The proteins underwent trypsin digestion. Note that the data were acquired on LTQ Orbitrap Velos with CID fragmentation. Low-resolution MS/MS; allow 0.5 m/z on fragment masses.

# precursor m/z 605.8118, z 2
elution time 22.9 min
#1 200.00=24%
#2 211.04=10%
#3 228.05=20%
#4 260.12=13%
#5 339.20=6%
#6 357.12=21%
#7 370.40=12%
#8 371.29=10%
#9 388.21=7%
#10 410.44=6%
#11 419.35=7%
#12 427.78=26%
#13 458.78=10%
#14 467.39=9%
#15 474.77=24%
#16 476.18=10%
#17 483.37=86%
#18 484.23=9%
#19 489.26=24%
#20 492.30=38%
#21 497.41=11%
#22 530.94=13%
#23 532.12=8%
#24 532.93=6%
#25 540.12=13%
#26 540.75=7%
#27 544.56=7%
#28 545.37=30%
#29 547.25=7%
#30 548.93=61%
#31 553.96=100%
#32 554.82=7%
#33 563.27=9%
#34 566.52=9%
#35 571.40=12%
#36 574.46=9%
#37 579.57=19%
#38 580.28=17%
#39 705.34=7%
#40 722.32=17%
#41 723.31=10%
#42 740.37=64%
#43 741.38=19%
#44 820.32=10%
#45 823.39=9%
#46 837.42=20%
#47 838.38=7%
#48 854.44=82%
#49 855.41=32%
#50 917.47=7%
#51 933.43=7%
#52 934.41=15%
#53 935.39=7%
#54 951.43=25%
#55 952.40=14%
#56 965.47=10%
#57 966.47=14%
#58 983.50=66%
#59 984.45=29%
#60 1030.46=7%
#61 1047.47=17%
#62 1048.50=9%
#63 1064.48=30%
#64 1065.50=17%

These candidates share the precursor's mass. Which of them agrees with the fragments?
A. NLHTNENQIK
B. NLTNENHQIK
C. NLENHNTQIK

Option C: NLENHNTQIK.

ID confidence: 99%
Marked peaks: 211.04 [b2-NH3]; 228.05 [b2]; 260.12 [y2]; 339.20 [b3-H2O]; 357.12 [b3]; 388.21 [y3]; 427.78 [y7++]; 483.37 [y8-H2O++]; 489.26 [y4]; 492.30 [y8++]; 548.93 [y9++]; 580.28 [a5]; 705.34 [b6-NH3]; 722.32 [b6]; 740.37 [y6]; 741.38 [y6 isotope]; 823.39 [b7]; 837.42 [y7-NH3]; 838.38 [y7-NH3 isotope]; 854.44 [y7]; 855.41 [y7 isotope]; 933.43 [b8-H2O]; 934.41 [b8-NH3]; 935.39 [b8-NH3 isotope]; 951.43 [b8]; 952.40 [b8 isotope]; 965.47 [y8-H2O]; 966.47 [y8-NH3]; 983.50 [y8]; 984.45 [y8 isotope]; 1047.47 [b9-NH3]; 1048.50 [b9-NH3 isotope]; 1064.48 [b9]; 1065.50 [b9 isotope]